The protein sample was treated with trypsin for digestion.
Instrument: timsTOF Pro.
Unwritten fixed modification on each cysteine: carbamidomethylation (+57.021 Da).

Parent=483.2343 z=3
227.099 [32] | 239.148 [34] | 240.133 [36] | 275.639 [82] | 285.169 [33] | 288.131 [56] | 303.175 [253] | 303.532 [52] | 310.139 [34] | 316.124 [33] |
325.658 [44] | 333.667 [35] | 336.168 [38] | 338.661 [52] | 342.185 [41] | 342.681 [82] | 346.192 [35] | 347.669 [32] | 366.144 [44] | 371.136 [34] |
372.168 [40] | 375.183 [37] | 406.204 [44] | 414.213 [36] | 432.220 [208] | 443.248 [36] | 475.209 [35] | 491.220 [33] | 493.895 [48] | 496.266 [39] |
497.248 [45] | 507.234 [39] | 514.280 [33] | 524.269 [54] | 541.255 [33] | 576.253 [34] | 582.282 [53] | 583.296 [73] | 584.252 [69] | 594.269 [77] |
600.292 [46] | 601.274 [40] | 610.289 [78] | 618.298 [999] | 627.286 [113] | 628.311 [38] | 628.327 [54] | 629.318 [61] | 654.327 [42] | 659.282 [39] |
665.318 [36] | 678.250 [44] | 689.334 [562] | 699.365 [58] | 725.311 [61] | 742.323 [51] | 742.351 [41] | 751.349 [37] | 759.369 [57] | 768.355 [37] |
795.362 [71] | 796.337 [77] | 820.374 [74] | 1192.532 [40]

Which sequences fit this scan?
#1 QKWANMAWEQR (confident)

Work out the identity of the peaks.
239.148 = b2-H2O; 240.133 = b2-NH3; 285.169 = y2-H2O; 303.175 = y2; 336.168 = y5-H2O++; 372.168 = internal-WAN; 414.213 = y3-H2O; 432.220 = y3; 443.248 = b3; 496.266 = b4-H2O; 497.248 = b4-NH3; 514.280 = b4; 600.292 = y4-H2O; 601.274 = y4-NH3; 618.298 = y4; 628.327 = b5; 689.334 = y5; 742.323 = b6-NH3; 759.369 = b6; 820.374 = y6

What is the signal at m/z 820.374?
m/z 820.374 is y6: the last 6 residues (MAWEQR), charge 1+.

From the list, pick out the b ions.
b3, b4, b5 and b6.

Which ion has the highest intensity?
The peak at m/z 618.298 is the ion y4, which here means the last 4 residues (WEQR), charge 1+.